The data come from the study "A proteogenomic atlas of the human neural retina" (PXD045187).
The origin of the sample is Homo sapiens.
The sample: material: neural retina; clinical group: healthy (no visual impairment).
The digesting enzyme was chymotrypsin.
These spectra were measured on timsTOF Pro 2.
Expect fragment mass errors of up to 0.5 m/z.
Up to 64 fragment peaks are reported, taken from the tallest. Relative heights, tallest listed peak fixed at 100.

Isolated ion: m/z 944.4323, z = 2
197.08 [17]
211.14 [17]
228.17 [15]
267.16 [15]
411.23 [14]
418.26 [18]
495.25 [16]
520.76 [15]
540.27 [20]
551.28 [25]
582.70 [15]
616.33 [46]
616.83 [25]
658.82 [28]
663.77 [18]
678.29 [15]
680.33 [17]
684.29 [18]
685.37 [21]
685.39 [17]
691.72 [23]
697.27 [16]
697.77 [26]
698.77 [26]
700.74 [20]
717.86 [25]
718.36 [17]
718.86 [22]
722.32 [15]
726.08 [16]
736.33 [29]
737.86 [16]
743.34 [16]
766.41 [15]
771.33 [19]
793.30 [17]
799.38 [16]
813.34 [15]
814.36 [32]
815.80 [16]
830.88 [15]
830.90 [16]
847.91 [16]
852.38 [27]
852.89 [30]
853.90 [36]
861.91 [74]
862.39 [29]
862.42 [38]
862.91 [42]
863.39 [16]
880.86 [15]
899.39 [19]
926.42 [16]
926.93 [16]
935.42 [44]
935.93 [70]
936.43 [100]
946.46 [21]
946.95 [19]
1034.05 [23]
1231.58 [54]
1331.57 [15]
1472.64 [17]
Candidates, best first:
1) VQSNQGEEETTRISYF | 90%
Mods: none
Elemental formula: C80H122N22O31
Calculated monoisotopic mass: 1886.8646 Da
Explained intensity: 17%
Bond coverage: 6 of 15
Organism: Homo sapiens
Precursor neutral mass: 1886.850 Da
Fragment annotation:
861.91 → b15(2+)
935.42 → p-H2O(2+)
685.37 → y5
540.27 → b5-NH3
1472.64 → b13
211.14 → b2-NH3
830.90 → y14(2+)
743.34 → b7
1331.57 → y11
228.17 → b2
411.23 → b4-H2O